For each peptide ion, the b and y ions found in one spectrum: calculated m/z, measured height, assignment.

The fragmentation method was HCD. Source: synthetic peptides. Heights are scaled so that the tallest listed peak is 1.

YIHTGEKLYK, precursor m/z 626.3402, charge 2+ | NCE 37
147.113 1.000 = y1
277.155 0.080 = b2
310.176 0.760 = y2
414.214 0.850 = b3
415.214 0.290 = b7++
423.260 0.290 = y3
471.756 0.050 = b8++
488.267 0.780 = y8++
515.261 0.140 = b4
544.809 0.090 = y9++
551.355 0.290 = y4
680.398 0.060 = y5
701.325 0.190 = b6
737.419 0.580 = y6
829.420 0.520 = b7
838.467 0.930 = y7
942.504 0.100 = b8
975.526 0.610 = y8

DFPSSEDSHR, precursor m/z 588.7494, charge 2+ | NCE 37
175.119 0.230 = y1
263.103 0.060 = b2
312.178 0.050 = y2
365.659 0.040 = y6++
399.210 0.410 = y3
409.175 0.070 = y7++
457.702 0.410 = y8++
514.237 0.160 = y4
643.279 0.120 = y5
730.311 0.520 = y6
817.344 1.000 = y7
914.396 0.710 = y8

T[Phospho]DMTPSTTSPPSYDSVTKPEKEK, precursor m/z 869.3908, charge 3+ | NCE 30
147.113 0.030 = y1
276.155 0.040 = y2
297.048 0.050 = b2
404.250 0.030 = y3
428.089 0.070 = b3
479.782 0.010 = y8++
523.298 0.040 = y9++
529.136 0.030 = b4
630.346 0.260 = y5
754.386 0.060 = y13++
758.441 0.040 = y6
802.912 0.710 = y14++
846.428 0.260 = y15++
859.488 0.070 = y7
896.952 0.120 = y16++
947.476 0.130 = y17++
990.992 0.130 = y18++
1039.518 1.000 = y19++
1045.589 0.060 = y9
1090.042 0.340 = y20++
1155.562 0.030 = y21++
1160.616 0.050 = y10
1507.764 0.030 = y13
1604.817 0.110 = y14

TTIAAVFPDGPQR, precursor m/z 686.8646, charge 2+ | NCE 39
175.119 0.060 = y1
203.103 0.200 = b2
316.187 0.070 = b3
335.169 0.030 = y6++
387.224 0.070 = b4
400.230 0.030 = y3
457.252 1.000 = y4
458.261 0.130 = b5
572.279 0.020 = y5
669.331 0.210 = y6
816.400 0.190 = y7
915.468 0.110 = y8
916.477 0.030 = b9
986.505 0.120 = y9
1057.542 0.130 = y10
1170.627 0.030 = y11

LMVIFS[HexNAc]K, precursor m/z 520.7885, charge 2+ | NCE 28
147.113 0.060 = y1
245.132 0.900 = b2
344.200 1.000 = b3
457.284 0.500 = b4
604.353 0.300 = b5
697.377 0.070 = y4
796.445 0.280 = y5

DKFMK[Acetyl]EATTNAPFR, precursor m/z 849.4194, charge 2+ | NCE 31
244.129 0.340 = b2
391.198 0.410 = b3
419.240 0.340 = y3
490.277 0.100 = y4
522.238 0.090 = b4
604.320 0.060 = y5
705.368 0.240 = y6
791.906 0.190 = y13++
806.416 0.430 = y7
877.453 0.700 = y8
1006.495 0.950 = y9
1176.601 1.000 = y10
1307.641 0.990 = y11
1454.710 0.450 = y12

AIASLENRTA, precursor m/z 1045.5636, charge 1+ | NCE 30
185.128 0.050 = b2
256.166 0.070 = b3
343.198 0.220 = b4
347.204 0.120 = y3
456.282 0.060 = b5
461.247 1.000 = y4
585.324 0.140 = b6
590.289 0.060 = y5
699.367 0.050 = b7
703.373 0.060 = y6
790.405 0.070 = y7
855.468 0.580 = b8
861.442 0.090 = y8
956.516 0.270 = b9
974.527 0.760 = y9

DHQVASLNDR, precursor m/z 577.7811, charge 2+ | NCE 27
175.119 0.100 = y1
253.093 1.000 = b2
290.146 0.010 = y2
381.152 0.510 = b3
404.189 0.050 = y3
451.738 0.020 = y8++
480.220 0.280 = b4
517.273 0.050 = y4
520.268 0.360 = y9++
551.257 0.120 = b5
604.305 0.220 = y5
638.289 0.020 = b6
675.342 0.590 = y6
774.410 0.550 = y7
902.469 0.630 = y8
980.443 0.020 = b9

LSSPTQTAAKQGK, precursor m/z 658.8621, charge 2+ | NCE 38
147.113 0.320 = y1
201.123 0.200 = b2
204.134 0.480 = y2
332.193 0.460 = y3
460.288 0.440 = y4
466.762 0.270 = y9++
515.288 0.850 = y10++
531.325 0.350 = y5
558.804 0.360 = y11++
602.362 0.700 = y6
703.410 1.000 = y7
831.468 0.390 = y8
932.516 0.570 = y9
1029.569 0.570 = y10
1116.601 0.100 = y11
1203.633 0.070 = y12

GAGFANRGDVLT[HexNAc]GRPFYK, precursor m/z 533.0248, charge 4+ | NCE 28
129.066 1.000 = b2
147.113 0.180 = y1
333.156 0.040 = b4
366.183 0.040 = b8++
384.214 0.050 = y6++
575.969 0.040 = y13+++
599.648 0.350 = y14+++
642.353 0.150 = y9++
648.671 0.060 = y15+++
667.678 0.400 = y16+++
767.420 0.060 = y6

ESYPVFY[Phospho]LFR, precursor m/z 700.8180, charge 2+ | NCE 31
175.119 0.070 = y1
217.082 0.090 = b2
322.187 0.060 = y2
413.188 0.020 = y5++
435.271 0.030 = y3
462.723 0.030 = y6++
511.249 0.620 = y7++
592.781 0.090 = y8++
678.301 0.140 = y4
825.370 0.720 = y5
924.438 0.280 = y6
1021.491 1.000 = y7
1184.554 0.040 = y8

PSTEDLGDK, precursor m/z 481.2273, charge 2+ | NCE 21
147.113 0.080 = y1
185.092 0.420 = b2
262.140 0.030 = y2
286.140 0.030 = b3
319.161 0.080 = y3
389.185 0.020 = y7++
415.182 0.060 = b4
432.245 0.520 = y4
530.209 0.390 = b5
547.272 0.110 = y5
643.293 0.030 = b6
676.315 0.150 = y6
777.362 0.780 = y7
815.342 0.130 = b8
864.395 1.000 = y8